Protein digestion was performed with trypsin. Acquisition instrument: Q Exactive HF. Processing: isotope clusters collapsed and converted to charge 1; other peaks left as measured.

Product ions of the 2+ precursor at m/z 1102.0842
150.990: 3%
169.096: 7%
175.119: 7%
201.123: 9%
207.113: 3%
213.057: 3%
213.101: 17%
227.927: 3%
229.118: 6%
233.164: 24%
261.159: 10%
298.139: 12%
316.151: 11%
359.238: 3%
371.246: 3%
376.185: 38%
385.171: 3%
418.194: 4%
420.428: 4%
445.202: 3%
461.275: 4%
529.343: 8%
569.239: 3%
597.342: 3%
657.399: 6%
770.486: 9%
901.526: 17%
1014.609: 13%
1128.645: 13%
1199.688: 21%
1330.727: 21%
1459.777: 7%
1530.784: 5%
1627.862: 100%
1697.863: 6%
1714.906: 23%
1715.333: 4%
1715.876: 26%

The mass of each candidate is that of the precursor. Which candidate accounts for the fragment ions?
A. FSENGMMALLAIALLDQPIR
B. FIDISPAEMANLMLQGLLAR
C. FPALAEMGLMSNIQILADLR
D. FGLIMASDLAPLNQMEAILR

B. In terms of matched b and y ions, the counts are 1 for A, 15 for B, 1 for C and 1 for D.

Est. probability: 99%
Peaks accounted for: 169.096 internal PA | 175.119 y1 | 201.123 internal IS | 229.118 internal ID | 233.164 a2 | 261.159 b2 | 298.139 internal PAE | 316.151 internal DIS | 359.238 y3 | 376.185 b3 | 385.171 internal SPAE | 529.343 y5 | 657.399 y6 | 770.486 y7 | 901.526 y8 | 1014.609 y9 | 1128.645 y10 | 1199.688 y11 | 1330.727 y12 | 1459.777 y13 | 1627.862 y15 | 1697.863 y16-NH3 | 1714.906 y16